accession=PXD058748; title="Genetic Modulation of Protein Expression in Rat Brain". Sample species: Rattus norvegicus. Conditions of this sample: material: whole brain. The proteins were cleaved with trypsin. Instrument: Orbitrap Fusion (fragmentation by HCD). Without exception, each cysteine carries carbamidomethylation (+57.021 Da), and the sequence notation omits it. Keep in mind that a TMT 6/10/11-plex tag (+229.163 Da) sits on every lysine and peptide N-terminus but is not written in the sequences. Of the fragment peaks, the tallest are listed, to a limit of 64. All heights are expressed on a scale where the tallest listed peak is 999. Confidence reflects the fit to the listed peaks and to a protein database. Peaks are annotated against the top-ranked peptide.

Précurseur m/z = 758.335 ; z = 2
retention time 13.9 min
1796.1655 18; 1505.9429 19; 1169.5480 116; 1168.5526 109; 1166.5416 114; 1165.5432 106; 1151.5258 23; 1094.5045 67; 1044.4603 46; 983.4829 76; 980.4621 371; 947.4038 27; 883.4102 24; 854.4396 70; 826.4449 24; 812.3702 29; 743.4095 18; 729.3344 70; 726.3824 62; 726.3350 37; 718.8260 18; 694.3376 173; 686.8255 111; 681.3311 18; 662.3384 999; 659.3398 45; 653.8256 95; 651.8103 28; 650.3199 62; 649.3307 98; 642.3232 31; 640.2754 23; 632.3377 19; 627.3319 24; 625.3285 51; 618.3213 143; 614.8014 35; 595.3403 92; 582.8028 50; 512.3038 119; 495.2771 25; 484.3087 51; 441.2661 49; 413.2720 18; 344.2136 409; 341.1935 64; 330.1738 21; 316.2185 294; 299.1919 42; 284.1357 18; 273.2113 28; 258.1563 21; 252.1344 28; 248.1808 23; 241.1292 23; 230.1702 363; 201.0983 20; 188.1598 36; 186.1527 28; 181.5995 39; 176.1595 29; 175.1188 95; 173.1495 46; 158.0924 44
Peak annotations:
- 175.12: y1
- 344.21: b1
- 441.27: b2
- 659.34: b4
- 158.09: y1-NH3
- 642.32: b4-NH3
- 316.22: a1
- 413.27: a2
- 726.34: prec-CH4SO^2+
- 230.17: whole tag
Ranked matches:
1. NPSMM[Oxidation]QEM[Oxidation]MR - tentative, 45%
2. NPSMM[Oxidation]QEMM[Oxidation]R - doubtful, 35%
3. NPSMMQEM[Oxidation]M[Oxidation]R - doubtful, 10%
Protein: Ubiquilin-3 (Ubqln3, F7EYK8); Neutral mass: 1514.655 Da